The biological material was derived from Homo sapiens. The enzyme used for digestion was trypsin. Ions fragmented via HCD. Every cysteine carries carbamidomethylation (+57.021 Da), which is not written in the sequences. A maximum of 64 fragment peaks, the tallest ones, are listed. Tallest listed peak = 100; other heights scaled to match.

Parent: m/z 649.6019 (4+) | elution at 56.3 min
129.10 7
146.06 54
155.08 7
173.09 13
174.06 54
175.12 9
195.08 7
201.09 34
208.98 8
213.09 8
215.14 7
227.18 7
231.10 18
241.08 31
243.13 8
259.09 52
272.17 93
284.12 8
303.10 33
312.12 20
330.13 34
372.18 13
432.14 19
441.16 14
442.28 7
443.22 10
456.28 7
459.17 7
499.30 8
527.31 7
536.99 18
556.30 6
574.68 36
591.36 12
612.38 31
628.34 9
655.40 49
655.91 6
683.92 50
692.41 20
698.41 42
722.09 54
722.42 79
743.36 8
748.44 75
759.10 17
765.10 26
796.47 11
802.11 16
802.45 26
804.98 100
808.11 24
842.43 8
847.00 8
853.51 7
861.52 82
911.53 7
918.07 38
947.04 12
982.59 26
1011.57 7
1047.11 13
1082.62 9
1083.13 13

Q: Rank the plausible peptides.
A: [Acetyl]-MEEAEELLLEGKKALQLAREPR
Probability: 99%

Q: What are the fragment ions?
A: {"146.06": "a1", "173.09": "int. EA-CO", "174.06": "b1", "175.12": "y1", "201.09": "int. EA", "215.14": "int. EL-CO", "227.18": "int. LL", "231.10": "int. EE-CO", "241.08": "int. EE-H2O", "243.13": "int. EL", "259.09": "int. EE", "272.17": "y2", "303.10": "b2", "312.12": "int. EEA-H2O", "330.13": "int. EEA", "372.18": "int. EEL", "432.14": "b3", "443.22": "int. AEEL", "456.28": "y12(3+)", "459.17": "int. EEAE", "499.30": "y13(3+)", "527.31": "y9(2+)", "536.99": "y14(3+)", "574.68": "y15(3+)", "591.36": "y10(2+)", "612.38": "y16(3+)", "683.92": "y12(2+)", "698.41": "y18(3+)", "722.09": "y19(3+)", "722.42": "y19(3+) iso1", "748.44": "y13(2+)", "765.10": "y20(3+)", "796.47": "y14-NH3(2+)", "804.98": "y14(2+)", "808.11": "y21(3+)", "861.52": "y15(2+)", "918.07": "y16(2+)", "982.59": "y8", "1047.11": "y18(2+)", "1082.62": "y19(2+)", "1083.13": "y19(2+) iso1"}

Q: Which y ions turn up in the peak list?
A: y1, y2, y8, y9, y10, y12, y13, y14, y15, y16, y18, y19, y20 and y21.

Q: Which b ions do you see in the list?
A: b1, b2 and b3.

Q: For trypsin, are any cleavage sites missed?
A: Missed sites: 3, after K12, K13 and R19.

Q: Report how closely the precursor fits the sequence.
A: Since the calculated m/z is 649.6007, the error works out to +1.8 ppm.